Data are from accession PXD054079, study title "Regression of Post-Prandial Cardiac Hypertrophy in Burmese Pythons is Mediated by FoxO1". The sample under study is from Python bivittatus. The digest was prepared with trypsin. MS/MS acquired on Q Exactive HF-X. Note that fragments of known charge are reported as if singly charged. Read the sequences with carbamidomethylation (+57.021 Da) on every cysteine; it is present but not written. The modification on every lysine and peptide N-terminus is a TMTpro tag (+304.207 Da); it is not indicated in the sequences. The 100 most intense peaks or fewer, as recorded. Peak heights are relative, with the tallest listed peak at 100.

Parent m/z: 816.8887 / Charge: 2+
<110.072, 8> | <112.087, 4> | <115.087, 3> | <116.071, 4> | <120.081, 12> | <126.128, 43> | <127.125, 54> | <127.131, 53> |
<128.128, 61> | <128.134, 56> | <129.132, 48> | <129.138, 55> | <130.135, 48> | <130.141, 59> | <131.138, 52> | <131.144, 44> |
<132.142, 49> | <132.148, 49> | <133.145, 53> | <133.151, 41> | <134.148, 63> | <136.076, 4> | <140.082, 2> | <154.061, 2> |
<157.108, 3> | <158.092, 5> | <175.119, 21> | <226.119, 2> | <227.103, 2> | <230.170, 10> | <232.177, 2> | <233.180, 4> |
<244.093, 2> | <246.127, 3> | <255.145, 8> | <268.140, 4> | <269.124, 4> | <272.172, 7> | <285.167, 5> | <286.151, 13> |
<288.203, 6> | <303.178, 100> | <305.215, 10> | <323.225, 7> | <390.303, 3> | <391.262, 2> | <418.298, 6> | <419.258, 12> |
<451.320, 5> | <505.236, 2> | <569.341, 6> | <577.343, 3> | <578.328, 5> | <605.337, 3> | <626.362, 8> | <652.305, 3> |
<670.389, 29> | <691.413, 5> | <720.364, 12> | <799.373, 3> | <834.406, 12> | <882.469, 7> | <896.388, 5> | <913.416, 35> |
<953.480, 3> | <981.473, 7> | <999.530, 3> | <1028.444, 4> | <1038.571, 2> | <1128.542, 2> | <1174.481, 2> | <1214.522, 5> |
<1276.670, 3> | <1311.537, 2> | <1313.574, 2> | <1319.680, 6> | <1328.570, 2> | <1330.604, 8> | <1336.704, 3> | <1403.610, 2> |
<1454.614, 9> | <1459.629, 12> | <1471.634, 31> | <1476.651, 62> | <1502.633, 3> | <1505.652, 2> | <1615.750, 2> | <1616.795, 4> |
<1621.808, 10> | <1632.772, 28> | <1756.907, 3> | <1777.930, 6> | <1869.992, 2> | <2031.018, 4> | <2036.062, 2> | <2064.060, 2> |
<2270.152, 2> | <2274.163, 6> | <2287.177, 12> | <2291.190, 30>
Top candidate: NWDNFFSDQR
Confidence: 0.99
Competing matches: none
Elemental formula: C67[13C]7H102N18[15N]2O22; Monoisotopic mass: 1631.7653 Da; Precursor mass error: -1.5 ppm; Share of listed intensity explained: 75%; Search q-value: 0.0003; Taxon: Python bivittatus; Neutral mass: 1631.763 Da; Order not shown by the fragments: S7-D8
Assignments:
303.18  y2
134.15  reporter ion
128.13  reporter ion
130.14  reporter ion
128.13  reporter ion
129.14  reporter ion
127.13  reporter ion
133.15  reporter ion
127.13  reporter ion
131.14  reporter ion
132.14  reporter ion
132.15  reporter ion
129.13  reporter ion
130.14  reporter ion
131.14  reporter ion
126.13  reporter ion
133.15  reporter ion
913.42  y7
1632.77  parent
175.12  y1
286.15  y2-NH3
120.08  Imm-F
720.36  b3
834.41  b4
419.26  b1
305.22  intact tag
1330.60  b8
981.47  b5
285.17  y2-H2O
158.09  y1-NH3
896.39  y7-NH3
1214.52  y9
112.09  Imm-R-NH3
1028.44  y8
652.31  y5
605.34  b2
953.48  a5
799.37  y6
157.11  y1-H2O
577.34  a2
505.24  y4
1128.54  b6
391.26  a1
1313.57  b8-NH3